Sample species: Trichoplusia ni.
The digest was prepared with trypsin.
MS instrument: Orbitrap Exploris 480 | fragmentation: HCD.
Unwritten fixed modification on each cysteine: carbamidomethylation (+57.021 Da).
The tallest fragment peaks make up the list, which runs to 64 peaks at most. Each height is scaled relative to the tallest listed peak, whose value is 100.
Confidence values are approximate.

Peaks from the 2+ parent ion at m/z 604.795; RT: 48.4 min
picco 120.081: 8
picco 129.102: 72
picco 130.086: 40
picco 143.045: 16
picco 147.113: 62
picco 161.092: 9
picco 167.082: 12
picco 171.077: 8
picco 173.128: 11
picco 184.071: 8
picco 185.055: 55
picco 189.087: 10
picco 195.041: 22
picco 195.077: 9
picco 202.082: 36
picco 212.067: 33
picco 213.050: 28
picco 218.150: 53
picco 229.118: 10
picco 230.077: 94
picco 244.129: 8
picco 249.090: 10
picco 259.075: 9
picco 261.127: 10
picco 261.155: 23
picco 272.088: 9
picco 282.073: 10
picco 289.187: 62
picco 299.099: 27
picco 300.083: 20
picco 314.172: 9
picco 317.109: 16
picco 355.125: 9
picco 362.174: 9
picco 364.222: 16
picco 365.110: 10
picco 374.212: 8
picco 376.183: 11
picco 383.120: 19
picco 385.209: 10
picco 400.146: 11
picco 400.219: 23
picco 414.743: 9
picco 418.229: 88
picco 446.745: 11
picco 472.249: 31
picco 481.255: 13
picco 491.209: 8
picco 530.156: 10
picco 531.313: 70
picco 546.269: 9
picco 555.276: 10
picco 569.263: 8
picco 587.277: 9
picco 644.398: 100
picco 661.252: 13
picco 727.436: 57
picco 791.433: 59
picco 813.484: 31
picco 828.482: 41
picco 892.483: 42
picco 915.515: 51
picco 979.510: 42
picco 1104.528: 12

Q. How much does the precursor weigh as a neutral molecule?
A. With 1.00728 as the proton mass, (m/z − 1.00728) × 2 = 1207.575 Da.

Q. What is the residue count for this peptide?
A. Residues: 11.

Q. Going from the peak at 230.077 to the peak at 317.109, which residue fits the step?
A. A difference of 87.032 is observed; it matches serine (S), residue mass 87.032.

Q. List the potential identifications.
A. DNSTM[+15.9949]LIEAAK [near certain]

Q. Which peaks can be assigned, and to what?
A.
y6: 644.40
b2: 230.08
y4: 418.23
y1-18: 129.10
y5: 531.31
y3: 289.19
y1: 147.11
y7: 791.43
y7-64: 727.44
y2: 218.15
y9-64: 915.52
y9: 979.51
y8: 892.48
y8-64: 828.48
y1-17: 130.09
a2: 202.08
b2-18: 212.07
b2-17: 213.05
b3-18: 299.10
y4-18: 400.22
b3-17: 300.08
b3: 317.11
b6-17: 661.25
y9-18(2+): 481.26
b4-18: 400.15
y8(2+): 446.75
int TM[+15.9949]: 249.09
int ST: 189.09
int IEAA: 385.21
int M[+15.9949]L: 261.13
y8-64(2+): 414.74
int ST-28: 161.09
int TM[+15.9949]L: 362.17
int IEA: 314.17
int ST-18: 171.08
int M[+15.9949]LI: 374.21

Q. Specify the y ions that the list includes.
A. y1, y2, y3, y4, y5, y6, y7, y8 and y9.

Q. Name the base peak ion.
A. That's y6 at m/z 644.398, in other words the last 6 residues (LIEAAK), charge 1+.

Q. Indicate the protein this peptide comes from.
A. Ankyrin repeat domain-containing protein 17 isoform X1 (LOC113496677, A0A7E5VUF2), residues 658 to 668.